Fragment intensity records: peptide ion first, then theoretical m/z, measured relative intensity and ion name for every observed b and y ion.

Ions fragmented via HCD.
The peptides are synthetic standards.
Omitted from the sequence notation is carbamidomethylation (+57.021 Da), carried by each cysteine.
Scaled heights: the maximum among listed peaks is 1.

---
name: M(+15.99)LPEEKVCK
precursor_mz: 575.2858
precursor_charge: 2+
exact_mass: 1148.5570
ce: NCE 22
mz: [147.11,261.13,307.14,358.18,406.21,445.23,487.22,501.77,502.23,534.31,616.26,663.35,744.36,792.39,843.43,889.44,1002.53,1003.46]
i: [0.041,0.461,0.043,0.007,0.013,0.383,0.012,0.010,0.012,0.035,0.014,0.031,0.011,0.017,0.024,1.000,0.008,0.027]
assignment: ["y1","b2","y2","b3","y3","y7++","b4","y8++","b8++","y4","b5","y5","b6","y6","b7","y7","y8","b8"]

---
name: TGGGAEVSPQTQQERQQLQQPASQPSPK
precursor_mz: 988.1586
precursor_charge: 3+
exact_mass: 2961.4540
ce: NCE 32
mz: [147.11,159.08,216.10,244.17,273.12,331.20,344.16,406.22,428.25,473.20,556.31,572.27,643.34,659.30,714.38,796.93,811.43,861.45,884.41,891.92,925.48,939.49,989.51,1012.49,1040.03,1067.55,1076.52,1104.06,1152.59,1180.63,1196.10,1245.64,1308.69,1310.16,1345.68,1402.70,1436.75,1592.85,1849.95]
i: [0.025,0.074,0.096,0.461,0.189,0.066,0.338,0.028,0.709,0.462,0.071,0.243,0.156,0.103,0.044,0.110,0.711,0.046,0.018,0.010,0.072,0.131,0.070,0.017,0.142,0.095,0.011,0.051,1.000,0.068,0.948,0.335,0.022,0.181,0.036,0.023,0.018,0.022,0.017]
assignment: ["y1","b2","b3","y2","b4","y3","b5","y8++","y4","b6","y5","b7","y6","b8","y7","y14++","y8","y15++","b10","b17++","y16++","y9","y17++","b19++","y18++","y10","b20++","y19++","y20++","y11","y21++","y22++","y12","y23++","y24++","y26++","y13","y14","y16"]

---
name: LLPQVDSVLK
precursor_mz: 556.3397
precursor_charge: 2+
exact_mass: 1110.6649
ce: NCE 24
mz: [147.11,227.18,260.20,324.23,359.27,394.73,443.26,446.30,452.29,499.80,551.36,561.32,660.39,788.45,852.48,885.50,998.59]
i: [0.006,0.083,0.003,0.001,0.001,0.001,1.000,0.005,0.001,0.014,0.001,0.005,0.013,0.006,0.001,0.112,0.001]
assignment: ["y1","b2","y2","b3","y3","y7++","y8++","y4","b4","y9++","b5","y5","y6","y7","b8","y8","y9"]

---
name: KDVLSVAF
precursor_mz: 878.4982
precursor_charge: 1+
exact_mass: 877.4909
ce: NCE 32
mz: [237.12,244.13,336.19,343.20,423.22,456.28,543.31,642.38,713.42]
i: [0.098,0.690,0.033,0.596,0.025,0.733,0.604,1.000,0.562]
assignment: ["y2","b2","y3","b3","y4","b4","b5","b6","b7"]

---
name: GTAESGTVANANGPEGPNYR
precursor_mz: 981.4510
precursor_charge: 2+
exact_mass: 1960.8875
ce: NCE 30
mz: [159.08,175.12,230.11,338.18,359.16,446.19,503.21,549.28,604.26,606.30,703.33,735.34,774.36,832.39,889.42,959.44,1003.46,1074.50,1188.54,1259.58,1358.64,1459.69,1516.71,1603.75]
i: [0.123,0.128,0.135,0.091,0.191,0.092,0.061,0.218,0.081,0.635,0.100,0.039,0.063,0.391,0.701,0.079,0.505,0.427,0.645,1.000,0.304,0.107,0.207,0.152]
assignment: ["b2","y1","b3","y2","b4","b5","b6","y4","b7","y5","b8","y6","b9","y7","y8","b11","y9","y10","y11","y12","y13","y14","y15","y16"]